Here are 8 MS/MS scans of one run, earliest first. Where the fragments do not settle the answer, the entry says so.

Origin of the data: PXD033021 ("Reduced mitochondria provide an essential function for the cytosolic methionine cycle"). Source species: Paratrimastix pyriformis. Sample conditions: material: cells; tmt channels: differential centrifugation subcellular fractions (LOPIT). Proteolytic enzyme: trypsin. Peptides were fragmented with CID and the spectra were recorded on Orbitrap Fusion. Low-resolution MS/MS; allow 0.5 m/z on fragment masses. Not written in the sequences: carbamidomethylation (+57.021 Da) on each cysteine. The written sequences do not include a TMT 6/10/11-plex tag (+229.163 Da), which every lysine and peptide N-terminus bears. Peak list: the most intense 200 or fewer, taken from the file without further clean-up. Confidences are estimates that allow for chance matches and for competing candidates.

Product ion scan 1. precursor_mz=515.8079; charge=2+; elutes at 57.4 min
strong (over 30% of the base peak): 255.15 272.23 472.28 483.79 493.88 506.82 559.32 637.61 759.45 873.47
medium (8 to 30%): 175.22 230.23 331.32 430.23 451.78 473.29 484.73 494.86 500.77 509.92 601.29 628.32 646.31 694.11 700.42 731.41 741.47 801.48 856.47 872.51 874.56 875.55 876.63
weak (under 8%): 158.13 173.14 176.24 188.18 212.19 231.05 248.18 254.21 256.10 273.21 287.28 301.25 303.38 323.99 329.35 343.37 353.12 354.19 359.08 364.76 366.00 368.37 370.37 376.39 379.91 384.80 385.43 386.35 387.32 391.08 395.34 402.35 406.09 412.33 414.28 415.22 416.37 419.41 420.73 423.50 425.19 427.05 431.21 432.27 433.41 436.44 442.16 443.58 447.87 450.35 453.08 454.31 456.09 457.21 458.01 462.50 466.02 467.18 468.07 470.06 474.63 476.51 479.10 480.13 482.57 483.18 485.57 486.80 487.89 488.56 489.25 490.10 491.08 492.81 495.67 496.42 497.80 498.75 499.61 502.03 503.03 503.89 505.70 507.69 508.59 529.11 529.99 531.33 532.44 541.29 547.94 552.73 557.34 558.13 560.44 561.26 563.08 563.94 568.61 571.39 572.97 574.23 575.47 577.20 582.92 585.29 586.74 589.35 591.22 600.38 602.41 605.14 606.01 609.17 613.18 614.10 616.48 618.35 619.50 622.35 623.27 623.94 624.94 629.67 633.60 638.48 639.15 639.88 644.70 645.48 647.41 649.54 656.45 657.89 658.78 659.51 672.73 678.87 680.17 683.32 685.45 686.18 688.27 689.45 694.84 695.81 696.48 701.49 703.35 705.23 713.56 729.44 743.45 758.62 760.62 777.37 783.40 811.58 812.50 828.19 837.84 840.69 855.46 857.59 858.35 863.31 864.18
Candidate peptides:
1. TDISIPR (about even, 60%)
Matched peaks: 158.13 is y1-17, 175.22 is y1, 255.15 is y2-17, 272.23 is y2, 331.32 is b1, 454.31 is y4-18, 472.28 is y4, 473.29 is y4+i, 506.82 is p-18(2+), 531.33 is a3, 559.32 is b3, 560.44 is b3+i, 628.32 is b4-18, 646.31 is b4, 647.41 is b4+i, 700.42 is y6, 701.49 is y6+i, 731.41 is a5, 741.47 is b5-18, 759.45 is b5, 760.62 is b5+i, 856.47 is b6, 857.59 is b6+i

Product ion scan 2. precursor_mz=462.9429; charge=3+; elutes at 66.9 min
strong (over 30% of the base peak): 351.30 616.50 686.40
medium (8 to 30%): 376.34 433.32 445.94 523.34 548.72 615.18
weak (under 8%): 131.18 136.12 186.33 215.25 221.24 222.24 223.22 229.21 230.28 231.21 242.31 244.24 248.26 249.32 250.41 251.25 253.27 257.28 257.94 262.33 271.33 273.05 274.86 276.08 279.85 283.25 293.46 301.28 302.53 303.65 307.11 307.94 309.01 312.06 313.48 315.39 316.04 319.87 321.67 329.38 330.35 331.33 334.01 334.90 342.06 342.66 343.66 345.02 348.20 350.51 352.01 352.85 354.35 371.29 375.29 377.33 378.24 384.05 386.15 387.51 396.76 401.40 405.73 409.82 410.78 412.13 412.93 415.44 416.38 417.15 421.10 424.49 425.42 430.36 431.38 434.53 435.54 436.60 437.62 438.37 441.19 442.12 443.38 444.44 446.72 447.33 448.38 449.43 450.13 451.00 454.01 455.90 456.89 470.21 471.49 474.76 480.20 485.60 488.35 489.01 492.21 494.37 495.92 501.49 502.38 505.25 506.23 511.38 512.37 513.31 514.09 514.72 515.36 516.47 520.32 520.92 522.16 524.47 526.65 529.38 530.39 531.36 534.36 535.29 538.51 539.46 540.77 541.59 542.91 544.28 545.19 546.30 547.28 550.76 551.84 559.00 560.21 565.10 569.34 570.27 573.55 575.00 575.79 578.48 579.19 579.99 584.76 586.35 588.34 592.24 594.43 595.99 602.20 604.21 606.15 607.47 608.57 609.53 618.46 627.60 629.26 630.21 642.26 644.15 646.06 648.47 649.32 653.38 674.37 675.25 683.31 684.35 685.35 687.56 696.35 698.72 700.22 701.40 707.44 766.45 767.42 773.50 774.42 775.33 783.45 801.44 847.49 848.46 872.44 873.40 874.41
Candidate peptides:
1. TRVDYFK (highly likely, 85%)
Formula: C59[13C]8H105N13[15N]2O16 | Error: -0.3 ppm | Explained intensity: 40% | Bond coverage: 4 of 6 | Order taken from the database: T1-R2, V3-D4
Matched peaks: 244.24 is b2(2+), 351.30 is b4(2+), 376.34 is y1, 377.33 is y1+i, 470.21 is b2-17, 523.34 is y2, 524.47 is y2+i, 569.34 is b3-17, 570.27 is b3-17+i, 684.35 is b4-17, 685.35 is b4-17+i, 686.40 is y3, 687.56 is y3+i

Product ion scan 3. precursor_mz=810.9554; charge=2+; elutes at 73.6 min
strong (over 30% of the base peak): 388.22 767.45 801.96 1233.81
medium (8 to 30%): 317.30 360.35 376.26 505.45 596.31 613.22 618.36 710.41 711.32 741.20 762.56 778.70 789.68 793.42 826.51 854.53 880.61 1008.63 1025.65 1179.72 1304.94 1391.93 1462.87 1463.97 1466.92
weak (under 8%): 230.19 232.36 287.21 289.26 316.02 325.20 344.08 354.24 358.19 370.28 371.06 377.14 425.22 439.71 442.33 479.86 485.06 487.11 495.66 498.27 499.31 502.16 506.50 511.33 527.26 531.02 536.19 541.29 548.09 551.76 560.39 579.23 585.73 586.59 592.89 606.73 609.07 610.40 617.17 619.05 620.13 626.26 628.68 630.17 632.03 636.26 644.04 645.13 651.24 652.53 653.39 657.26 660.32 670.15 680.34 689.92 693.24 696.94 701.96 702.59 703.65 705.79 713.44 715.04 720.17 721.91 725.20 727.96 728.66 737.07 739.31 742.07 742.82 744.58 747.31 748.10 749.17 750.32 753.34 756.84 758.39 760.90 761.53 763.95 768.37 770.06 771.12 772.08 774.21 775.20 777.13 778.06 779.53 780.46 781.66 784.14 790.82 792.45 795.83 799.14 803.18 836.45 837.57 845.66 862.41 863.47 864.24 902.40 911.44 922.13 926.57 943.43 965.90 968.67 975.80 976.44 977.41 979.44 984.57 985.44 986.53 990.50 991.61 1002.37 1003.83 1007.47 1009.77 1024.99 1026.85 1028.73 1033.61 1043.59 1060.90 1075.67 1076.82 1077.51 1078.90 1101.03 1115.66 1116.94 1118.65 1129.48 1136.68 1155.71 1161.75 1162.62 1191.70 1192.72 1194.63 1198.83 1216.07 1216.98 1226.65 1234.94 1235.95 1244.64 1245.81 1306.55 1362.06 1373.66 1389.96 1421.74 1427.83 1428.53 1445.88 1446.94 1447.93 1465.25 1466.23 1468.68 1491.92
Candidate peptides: unknown

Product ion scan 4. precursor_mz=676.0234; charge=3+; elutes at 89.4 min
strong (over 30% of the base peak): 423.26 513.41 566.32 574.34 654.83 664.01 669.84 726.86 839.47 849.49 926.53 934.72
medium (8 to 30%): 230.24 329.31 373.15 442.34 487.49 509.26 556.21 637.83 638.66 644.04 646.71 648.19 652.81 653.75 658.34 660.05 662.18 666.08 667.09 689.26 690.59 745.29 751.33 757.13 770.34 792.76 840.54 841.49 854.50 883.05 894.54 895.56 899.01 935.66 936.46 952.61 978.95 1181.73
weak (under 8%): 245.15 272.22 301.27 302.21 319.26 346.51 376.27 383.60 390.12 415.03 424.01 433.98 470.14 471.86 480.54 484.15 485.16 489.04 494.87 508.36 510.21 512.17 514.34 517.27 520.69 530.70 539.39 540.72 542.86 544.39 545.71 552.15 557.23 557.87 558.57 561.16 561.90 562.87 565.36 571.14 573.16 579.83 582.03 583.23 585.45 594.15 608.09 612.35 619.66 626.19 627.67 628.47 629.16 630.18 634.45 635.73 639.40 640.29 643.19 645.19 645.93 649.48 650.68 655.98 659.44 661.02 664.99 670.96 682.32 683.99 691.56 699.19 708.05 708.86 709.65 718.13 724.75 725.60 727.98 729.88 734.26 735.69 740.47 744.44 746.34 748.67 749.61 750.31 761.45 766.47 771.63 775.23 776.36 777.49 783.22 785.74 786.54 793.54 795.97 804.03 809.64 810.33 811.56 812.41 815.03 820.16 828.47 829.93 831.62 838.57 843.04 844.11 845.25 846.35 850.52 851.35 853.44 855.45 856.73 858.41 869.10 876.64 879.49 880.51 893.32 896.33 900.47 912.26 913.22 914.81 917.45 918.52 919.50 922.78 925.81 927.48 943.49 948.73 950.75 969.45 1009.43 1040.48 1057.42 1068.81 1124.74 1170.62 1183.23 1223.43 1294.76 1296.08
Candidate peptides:
1. VLAYYINDRDSPAGSR (almost certain, 99%)
Formula: C86[13C]4H141N24[15N]O28 | Error: +0.1 ppm | Explained intensity: 36% | Bond coverage: 12 of 15 | Order taken from the database: N7-D8, P12-A13
Matched peaks: 319.26 is y3, 329.31 is b1, 373.15 is y4-17, 423.26 is y8(2+), 442.34 is b2, 513.41 is b3, 514.34 is b3+i, 574.34 is y6, 667.09 is y12-18(2+), 669.84 is b9(2+), 689.26 is y7, 726.86 is b10(2+), 770.34 is b11(2+), 792.76 is y14(2+), 839.47 is b5, 840.54 is b5+i, 849.49 is y15(2+), 854.50 is b13(2+), 883.05 is b14(2+), 926.53 is b15(2+), 952.61 is b6, 1181.73 is b8

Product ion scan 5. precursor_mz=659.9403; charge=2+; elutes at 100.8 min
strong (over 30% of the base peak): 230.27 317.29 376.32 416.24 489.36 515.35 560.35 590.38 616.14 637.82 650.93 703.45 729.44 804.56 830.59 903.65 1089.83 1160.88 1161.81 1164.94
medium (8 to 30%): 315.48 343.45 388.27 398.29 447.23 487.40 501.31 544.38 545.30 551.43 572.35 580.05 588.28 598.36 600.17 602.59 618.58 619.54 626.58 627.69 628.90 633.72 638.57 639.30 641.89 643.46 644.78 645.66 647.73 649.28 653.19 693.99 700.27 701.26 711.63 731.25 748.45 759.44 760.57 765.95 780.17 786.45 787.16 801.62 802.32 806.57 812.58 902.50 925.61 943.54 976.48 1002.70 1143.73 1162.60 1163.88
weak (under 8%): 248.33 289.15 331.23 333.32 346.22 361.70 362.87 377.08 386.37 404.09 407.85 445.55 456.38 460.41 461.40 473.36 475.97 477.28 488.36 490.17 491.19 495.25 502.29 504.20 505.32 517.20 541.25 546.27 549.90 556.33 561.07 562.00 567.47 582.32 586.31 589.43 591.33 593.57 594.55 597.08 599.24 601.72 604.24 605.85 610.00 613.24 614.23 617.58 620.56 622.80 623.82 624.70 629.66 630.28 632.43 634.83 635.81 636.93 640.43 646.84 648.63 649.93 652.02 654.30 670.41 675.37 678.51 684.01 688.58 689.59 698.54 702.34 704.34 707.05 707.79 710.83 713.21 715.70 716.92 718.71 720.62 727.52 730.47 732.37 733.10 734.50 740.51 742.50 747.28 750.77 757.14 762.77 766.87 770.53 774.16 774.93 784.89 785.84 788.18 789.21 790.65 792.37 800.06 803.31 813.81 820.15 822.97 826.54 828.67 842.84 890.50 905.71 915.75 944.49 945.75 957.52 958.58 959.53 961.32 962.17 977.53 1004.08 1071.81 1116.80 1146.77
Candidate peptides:
1. SVVTLTIK (almost certain, 98%)
Formula: C55[13C]8H113N11[15N]2O16 | Error: +1.8 ppm | Explained intensity: 38% | Bond coverage: 7 of 7 | Order taken from the database: none
Matched peaks: 317.29 is b1, 376.32 is y1, 388.27 is a2, 398.29 is b2-18, 416.24 is b2, 487.40 is a3, 489.36 is y2, 490.17 is y2+i, 515.35 is b3, 590.38 is y3, 591.33 is y3+i, 598.36 is b4-18, 599.24 is b4-18+i, 650.93 is p-18(2+), 703.45 is y4, 704.34 is y4+i, 729.44 is b5, 730.47 is b5+i, 804.56 is y5, 812.58 is b6-18, 830.59 is b6, 903.65 is y6, 925.61 is b7-18, 943.54 is b7, 944.49 is b7+i, 1002.70 is y7

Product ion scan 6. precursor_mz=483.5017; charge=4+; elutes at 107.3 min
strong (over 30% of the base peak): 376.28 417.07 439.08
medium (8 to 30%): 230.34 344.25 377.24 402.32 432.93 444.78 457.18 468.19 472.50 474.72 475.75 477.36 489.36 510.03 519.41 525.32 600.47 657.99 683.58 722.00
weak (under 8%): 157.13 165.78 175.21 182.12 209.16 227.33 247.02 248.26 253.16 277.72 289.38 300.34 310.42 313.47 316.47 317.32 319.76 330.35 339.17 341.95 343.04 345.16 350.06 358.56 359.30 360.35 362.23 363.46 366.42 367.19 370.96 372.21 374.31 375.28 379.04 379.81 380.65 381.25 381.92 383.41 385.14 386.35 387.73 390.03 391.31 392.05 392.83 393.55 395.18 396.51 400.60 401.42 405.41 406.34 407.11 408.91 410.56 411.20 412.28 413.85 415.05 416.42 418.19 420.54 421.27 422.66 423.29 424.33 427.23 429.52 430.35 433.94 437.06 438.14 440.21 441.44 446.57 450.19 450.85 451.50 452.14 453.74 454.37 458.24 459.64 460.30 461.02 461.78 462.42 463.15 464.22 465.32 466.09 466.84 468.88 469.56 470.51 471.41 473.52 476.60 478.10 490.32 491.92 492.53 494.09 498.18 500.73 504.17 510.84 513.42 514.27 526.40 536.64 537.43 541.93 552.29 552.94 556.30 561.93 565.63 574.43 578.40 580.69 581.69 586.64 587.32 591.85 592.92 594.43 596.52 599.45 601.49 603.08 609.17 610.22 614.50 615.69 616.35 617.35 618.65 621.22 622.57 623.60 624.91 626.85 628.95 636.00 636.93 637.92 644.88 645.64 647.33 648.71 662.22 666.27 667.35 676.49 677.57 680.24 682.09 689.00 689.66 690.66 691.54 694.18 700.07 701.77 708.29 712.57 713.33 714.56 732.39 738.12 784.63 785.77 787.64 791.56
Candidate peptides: unknown

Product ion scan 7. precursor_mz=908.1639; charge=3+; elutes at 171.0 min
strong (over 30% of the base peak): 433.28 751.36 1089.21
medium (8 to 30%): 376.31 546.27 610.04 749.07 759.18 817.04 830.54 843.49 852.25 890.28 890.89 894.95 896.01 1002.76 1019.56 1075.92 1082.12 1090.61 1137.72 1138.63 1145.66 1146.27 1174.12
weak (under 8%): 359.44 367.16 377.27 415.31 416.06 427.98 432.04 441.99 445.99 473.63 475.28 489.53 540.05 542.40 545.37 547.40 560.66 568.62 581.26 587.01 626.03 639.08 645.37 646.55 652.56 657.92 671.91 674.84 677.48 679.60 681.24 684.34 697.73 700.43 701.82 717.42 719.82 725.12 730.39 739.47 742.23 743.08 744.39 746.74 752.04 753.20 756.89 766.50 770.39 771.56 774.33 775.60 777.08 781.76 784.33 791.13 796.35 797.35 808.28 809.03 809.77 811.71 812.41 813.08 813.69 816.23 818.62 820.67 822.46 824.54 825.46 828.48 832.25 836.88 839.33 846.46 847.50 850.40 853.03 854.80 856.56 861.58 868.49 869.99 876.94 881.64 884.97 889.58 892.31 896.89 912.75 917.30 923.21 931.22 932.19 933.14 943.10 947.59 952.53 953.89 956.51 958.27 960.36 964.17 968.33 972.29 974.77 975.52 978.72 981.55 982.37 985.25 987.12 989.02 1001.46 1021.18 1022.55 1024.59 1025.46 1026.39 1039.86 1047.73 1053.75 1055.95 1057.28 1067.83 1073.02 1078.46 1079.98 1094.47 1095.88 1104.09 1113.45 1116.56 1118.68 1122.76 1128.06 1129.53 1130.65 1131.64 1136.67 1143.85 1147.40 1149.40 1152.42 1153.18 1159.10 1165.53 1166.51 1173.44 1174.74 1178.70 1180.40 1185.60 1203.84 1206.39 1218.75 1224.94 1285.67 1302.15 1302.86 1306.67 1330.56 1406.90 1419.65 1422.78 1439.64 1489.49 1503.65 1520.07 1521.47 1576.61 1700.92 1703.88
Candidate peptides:
1. GSTGSVGAMQLSTILAEMNVLGK (almost certain, 99%)
Formula: C111[13C]8H206N28[15N]2O37S2 | Error: -4.1 ppm | Explained intensity: 33% | Bond coverage: 11 of 22 | Order taken from the database: G1-T3, G4-A8, M9-L11, S12-L15
Matched peaks: 376.31 is y1, 377.27 is y1+i, 433.28 is y2, 475.28 is b3, 546.27 is y3, 547.40 is y3+i, 610.04 is b11(2+), 645.37 is y4, 646.55 is y4+i, 751.36 is b14-18(2+), 759.18 is y5, 817.04 is b15(2+), 843.49 is b16-18(2+), 846.46 is b8, 847.50 is b8+i, 852.25 is b16(2+), 890.28 is y6, 1019.56 is y7, 1089.21 is b20(2+), 1090.61 is y8, 1145.66 is b21(2+), 1174.12 is b22(2+), 1703.88 is b16

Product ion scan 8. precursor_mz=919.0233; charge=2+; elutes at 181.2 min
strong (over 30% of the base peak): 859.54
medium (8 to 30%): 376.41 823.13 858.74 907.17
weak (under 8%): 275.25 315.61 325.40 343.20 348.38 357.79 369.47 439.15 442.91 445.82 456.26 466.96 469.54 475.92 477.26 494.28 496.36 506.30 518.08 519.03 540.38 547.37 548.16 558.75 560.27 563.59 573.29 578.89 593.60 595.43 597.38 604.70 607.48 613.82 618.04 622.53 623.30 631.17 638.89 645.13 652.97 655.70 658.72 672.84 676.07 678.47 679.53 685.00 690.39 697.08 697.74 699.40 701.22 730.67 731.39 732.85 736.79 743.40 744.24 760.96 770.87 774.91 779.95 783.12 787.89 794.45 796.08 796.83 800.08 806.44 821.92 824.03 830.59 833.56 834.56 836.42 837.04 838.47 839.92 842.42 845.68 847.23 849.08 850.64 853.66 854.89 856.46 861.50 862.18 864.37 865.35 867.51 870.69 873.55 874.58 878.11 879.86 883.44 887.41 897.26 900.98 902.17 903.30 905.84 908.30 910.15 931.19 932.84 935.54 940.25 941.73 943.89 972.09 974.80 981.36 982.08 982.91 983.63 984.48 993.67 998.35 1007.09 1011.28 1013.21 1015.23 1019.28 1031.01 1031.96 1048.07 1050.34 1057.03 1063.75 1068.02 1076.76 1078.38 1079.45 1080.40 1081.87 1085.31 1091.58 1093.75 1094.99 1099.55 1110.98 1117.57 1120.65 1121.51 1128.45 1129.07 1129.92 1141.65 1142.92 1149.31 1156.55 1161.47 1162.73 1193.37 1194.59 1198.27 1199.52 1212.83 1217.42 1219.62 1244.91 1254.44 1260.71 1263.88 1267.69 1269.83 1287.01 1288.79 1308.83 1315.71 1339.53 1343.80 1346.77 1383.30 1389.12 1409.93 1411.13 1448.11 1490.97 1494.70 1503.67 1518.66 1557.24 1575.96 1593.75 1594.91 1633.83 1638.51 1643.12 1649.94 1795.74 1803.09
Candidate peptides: unidentified